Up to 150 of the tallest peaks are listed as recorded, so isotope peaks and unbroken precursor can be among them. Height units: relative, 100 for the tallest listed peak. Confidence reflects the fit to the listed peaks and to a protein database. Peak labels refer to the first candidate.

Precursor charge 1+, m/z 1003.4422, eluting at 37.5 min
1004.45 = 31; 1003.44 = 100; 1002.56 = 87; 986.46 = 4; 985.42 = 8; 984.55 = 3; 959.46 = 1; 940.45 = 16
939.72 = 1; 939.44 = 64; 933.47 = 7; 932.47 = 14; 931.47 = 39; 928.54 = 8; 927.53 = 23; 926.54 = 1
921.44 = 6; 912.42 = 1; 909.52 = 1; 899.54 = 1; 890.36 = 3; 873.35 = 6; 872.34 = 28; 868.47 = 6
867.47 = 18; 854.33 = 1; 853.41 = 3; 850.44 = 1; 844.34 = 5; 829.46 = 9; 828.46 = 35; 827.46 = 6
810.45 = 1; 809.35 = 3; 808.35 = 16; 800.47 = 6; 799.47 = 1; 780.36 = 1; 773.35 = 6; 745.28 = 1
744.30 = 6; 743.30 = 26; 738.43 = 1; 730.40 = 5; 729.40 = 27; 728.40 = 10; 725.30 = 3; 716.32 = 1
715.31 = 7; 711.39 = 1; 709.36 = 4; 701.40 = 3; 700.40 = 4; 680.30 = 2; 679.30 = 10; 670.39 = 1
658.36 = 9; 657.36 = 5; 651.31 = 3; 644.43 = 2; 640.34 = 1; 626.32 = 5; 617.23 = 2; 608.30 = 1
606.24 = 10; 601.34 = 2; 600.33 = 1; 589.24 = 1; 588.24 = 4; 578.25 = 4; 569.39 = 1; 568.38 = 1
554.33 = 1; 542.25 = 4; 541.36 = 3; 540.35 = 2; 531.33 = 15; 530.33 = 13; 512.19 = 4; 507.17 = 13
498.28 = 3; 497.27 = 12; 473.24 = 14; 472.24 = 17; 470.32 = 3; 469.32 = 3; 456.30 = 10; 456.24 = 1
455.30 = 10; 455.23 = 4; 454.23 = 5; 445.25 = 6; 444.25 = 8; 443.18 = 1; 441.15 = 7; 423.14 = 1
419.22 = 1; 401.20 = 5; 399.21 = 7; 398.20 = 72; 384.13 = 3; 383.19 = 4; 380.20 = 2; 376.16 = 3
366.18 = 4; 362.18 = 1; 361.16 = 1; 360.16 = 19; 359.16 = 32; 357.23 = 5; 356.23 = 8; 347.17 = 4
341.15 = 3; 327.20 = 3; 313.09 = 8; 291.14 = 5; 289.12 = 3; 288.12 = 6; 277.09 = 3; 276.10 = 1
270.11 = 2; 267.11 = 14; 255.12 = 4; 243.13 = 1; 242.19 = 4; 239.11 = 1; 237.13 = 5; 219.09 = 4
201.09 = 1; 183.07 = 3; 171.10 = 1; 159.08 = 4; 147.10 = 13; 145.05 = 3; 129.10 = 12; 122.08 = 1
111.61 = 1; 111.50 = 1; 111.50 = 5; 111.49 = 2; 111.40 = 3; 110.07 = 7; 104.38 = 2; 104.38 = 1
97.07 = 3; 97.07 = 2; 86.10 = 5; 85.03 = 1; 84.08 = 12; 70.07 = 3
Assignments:
398.20	y3 +HEL
497.27	y4 +V
626.32	y5 +E
773.35	y6 +M[+15.9949]
507.17	b4
606.24	b5 +V
743.30	b6 +H
872.34	b7 +E
243.13	y2-H2O
380.20	y3-H2O
608.30	y5-H2O
709.36	y6-CH4SO
443.18	b4-CH4SO
542.25	b5-CH4SO
588.24	b5-H2O
679.30	b6-CH4SO
725.30	b6-H2O
808.35	b7-CH4SO
854.33	b7-H2O
715.31	a6
939.44	parent-CH4SO
985.42	parent-H2O
1003.44	parent
366.18	internal EVH
376.16	internal M[+15.9949]EV
86.10	imm. L/I
110.07	imm. H
399.21	y3 isotope
498.28	y4 isotope
589.24	b5-H2O isotope
680.30	b6-CH4SO isotope
716.32	a6 isotope
744.30	b6 isotope
809.35	b7-CH4SO isotope
873.35	b7 isotope
940.45	parent-CH4SO isotope
1004.45	parent isotope
Ranking:
1) TEM[+15.9949]EVHEL | very strong
Modified residues: oxidation on M3
Theoretical neutral mass: 1002.4328 Da
Error: +2.1 ppm
Explained intensity: 40%
Bonds covered: 6 of 7
Protein match: Phosphatase and actin regulator 1 (PHACTR1, Q9C0D0)
Organism: Homo sapiens
Observed mass: 1002.435 Da
Stretches of unproven order: T1-E2

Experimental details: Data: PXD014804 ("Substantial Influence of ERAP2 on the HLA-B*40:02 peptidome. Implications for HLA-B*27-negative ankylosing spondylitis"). The sample analysed here came from Homo sapiens. The sample: strain: HMy2.C1R transfected with HLA-B*40:02; material: B lymphoblastoid cells; extract: HLA class I-bound peptides (W6/32 immunoaffinity, acid elution). Undigested sample; no protease applied. Fragmentation: HCD; instrument: Q Exactive.